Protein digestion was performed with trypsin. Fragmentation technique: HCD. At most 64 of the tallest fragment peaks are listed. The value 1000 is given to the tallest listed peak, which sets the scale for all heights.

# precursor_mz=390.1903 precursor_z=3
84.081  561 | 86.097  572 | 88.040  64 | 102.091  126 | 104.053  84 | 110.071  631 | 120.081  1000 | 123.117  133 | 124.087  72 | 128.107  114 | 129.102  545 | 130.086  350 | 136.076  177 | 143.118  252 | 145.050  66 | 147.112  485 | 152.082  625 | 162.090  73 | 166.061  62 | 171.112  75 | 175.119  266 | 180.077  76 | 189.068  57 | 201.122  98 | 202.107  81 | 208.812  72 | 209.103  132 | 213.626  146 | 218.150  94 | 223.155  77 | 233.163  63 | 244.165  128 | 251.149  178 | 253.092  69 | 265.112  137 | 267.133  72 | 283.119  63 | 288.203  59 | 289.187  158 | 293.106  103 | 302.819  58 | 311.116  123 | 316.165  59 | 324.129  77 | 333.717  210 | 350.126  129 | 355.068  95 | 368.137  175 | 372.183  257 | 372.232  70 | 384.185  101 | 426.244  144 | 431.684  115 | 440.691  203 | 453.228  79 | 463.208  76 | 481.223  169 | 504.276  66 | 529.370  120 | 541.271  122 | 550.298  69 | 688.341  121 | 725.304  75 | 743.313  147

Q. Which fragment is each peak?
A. 147.112 is y1 +K, 218.150 is y2 +A, 289.187 is y3 +A, 426.244 is y4 +H, 213.626 is y4^2, 541.271 is y5 +D, 688.341 is y6 +F, 180.077 is b1 +(ac)-H, 311.116 is b2 +M, 368.137 is b3 +G, 481.223 is b4 +L, 743.313 is b6 +FD, 440.691 is b7^2 +H, 129.102 is y1-18, 130.086 is y1-17, 201.122 is y2-17, 293.106 is b2-18, 350.126 is b3-18, 463.208 is b4-18, 725.304 is b6-18, 431.684 is b7-18^2, 152.082 is a1, 283.119 is a2, 453.228 is a4, 384.185 is p-18^3, 143.118 is int. GL-28, 171.112 is int. GL, 189.068 is int. MG, 209.103 is int. HA, 253.092 is int. DH, 324.129 is int. DHA, 84.081 is Imm-K-17, 86.097 is Imm-L/I, 88.040 is Imm-D, 104.053 is Imm-M, 110.071 is Imm-H, 120.081 is Imm-F

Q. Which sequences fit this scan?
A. (ac)-HMGLFDHAAK
Match confidence: 85%
Lower-ranked matches: none

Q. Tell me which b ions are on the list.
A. b1, b2, b3, b4, b6 and b7.

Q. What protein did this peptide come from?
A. Isocitrate dehydrogenase [NAD] subunit alpha, mitochondrial (Idh3a, Q9D6R2), residues 317 to 326.

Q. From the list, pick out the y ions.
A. y1, y2, y3, y4, y5 and y6.